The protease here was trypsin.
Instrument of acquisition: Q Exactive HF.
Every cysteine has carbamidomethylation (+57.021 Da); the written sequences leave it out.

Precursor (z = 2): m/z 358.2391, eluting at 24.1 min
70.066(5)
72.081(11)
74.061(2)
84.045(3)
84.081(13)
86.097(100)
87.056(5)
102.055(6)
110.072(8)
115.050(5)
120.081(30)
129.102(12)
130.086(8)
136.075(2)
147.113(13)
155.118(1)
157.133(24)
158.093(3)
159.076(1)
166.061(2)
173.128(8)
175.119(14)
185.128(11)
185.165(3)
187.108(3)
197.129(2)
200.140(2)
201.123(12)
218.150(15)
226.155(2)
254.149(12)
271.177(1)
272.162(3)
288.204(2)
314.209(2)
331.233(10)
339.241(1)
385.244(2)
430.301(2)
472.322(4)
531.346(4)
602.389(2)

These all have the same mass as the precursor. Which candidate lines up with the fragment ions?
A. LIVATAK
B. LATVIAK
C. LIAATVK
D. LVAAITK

LATVIAK, labeled B.

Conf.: 0.99
Matched peaks:
- 72.081: imm. V
- 74.061: imm. T
- 84.081: imm. K-NH3
- 86.097: imm. L/I
- 129.102: y1-H2O
- 130.086: y1-NH3
- 147.113: y1
- 157.133: a2
- 185.128: b2
- 200.140: y2-H2O
- 201.123: y2-NH3
- 218.150: y2
- 254.149: internal-ATV-H2O
- 272.162: internal-ATV
- 314.209: y3-NH3
- 331.233: y3
- 385.244: b4
- 430.301: y4
- 531.346: y5
- 602.389: y6